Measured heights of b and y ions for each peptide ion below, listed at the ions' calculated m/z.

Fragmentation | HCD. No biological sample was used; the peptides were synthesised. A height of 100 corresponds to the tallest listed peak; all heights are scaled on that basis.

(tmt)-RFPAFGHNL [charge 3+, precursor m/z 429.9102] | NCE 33
132.102|7 (y1+)
193.639|5 (b1++)
246.145|4 (y2+)
267.173|2 (b2++)
351.218|4 (b4++)
383.204|1 (y3+)
386.271|4 (b1+)
424.753|11 (b5++)
453.263|100 (b6++)
521.793|45 (b7++)
533.340|2 (b2+)
578.814|7 (b8++)
701.430|3 (b4+)
755.383|1 (y7+)
848.498|1 (b5+)
905.519|13 (b6+)

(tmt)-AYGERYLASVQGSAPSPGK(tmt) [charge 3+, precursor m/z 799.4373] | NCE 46
265.679|17 (y3++)
301.207|25 (b1+)
376.276|32 (y1+)
403.722|6 (b5++)
433.297|41 (y2+)
464.271|12 (b2+)
521.292|10 (b3+)
530.350|100 (y3+)
541.795|3 (b7++)
577.314|6 (b8++)
617.382|33 (y4+)
620.830|14 (b9++)
622.346|9 (y11++)
650.335|23 (b4+)
670.364|3 (b10++)
714.435|31 (y5+)
734.393|16 (b11++)
762.904|9 (b12++)
785.472|3 (y6+)
806.436|9 (b5+)
841.939|3 (b14++)
929.525|6 (y8+)
969.499|4 (b6+)
1082.583|4 (b7+)
1153.620|5 (b8+)
1240.652|7 (b9+)
1339.721|4 (b10+)

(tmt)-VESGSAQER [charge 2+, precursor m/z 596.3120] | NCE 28
175.119|100 (y1+)
304.162|7 (y2+)
329.239|26 (b1+)
458.281|17 (b2+)
590.289|10 (y5+)
602.335|8 (b4+)
647.311|6 (y6+)
689.367|26 (b5+)
734.343|29 (y7+)
760.404|28 (b6+)
863.385|46 (y8+)
888.462|28 (b7+)
1017.505|46 (b8+)

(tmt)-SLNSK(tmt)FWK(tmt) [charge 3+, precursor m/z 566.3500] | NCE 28
317.202|48 (b1+)
376.276|67 (y1+)
430.286|18 (b2+)
494.813|100 (b5++)
533.844|18 (y4++)
544.329|20 (b3+)
562.355|43 (y2+)
568.347|71 (b6++)
577.360|36 (y5++)
631.361|7 (b4+)
634.382|47 (y6++)
661.387|28 (b7++)
690.924|36 (y7++)
709.423|25 (y3+)

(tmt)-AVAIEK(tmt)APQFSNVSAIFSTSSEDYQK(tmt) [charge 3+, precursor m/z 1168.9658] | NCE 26
376.276|6 (y1+)
571.371|6 (b7++)
667.398|17 (y3+)
683.927|6 (b9++)
757.461|11 (b10++)
782.425|11 (y4+)
800.977|6 (b11++)
857.998|17 (b12++)
907.532|50 (b13++)
911.467|6 (y5+)
951.048|33 (b14++)
986.567|44 (b15++)
998.499|17 (y6+)
1043.109|100 (b16++)
1085.531|22 (y7+)
1116.643|56 (b17++)
1141.734|11 (b7+)
1160.159|28 (b18++)
1182.581|11 (y19++)
1186.579|17 (y8+)
1210.683|11 (b19++)
1254.199|11 (b20++)
1273.611|33 (y9+)
1362.236|11 (b22++)
1396.729|11 (y21++)
1419.750|28 (b23++)
1420.679|44 (y10+)
1461.250|6 (y22++)
1501.282|6 (b24++)
1533.763|11 (y11+)
1553.311|6 (y24++)
1565.311|11 (b25++)
1604.801|6 (y12+)
1691.833|17 (y13+)

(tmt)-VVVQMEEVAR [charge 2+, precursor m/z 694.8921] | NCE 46
175.119|100 (y1+)
246.156|15 (y2+)
329.239|99 (b1+)
345.224|24 (y3+)
428.307|83 (b2+)
474.267|19 (y4+)
527.375|55 (b3+)
603.310|5 (y5+)
655.434|63 (b4+)
734.350|6 (y6+)
786.474|14 (b5+)
862.409|4 (y7+)
915.517|13 (b6+)
961.477|5 (y8+)
1044.560|5 (b7+)
1060.546|7 (y9+)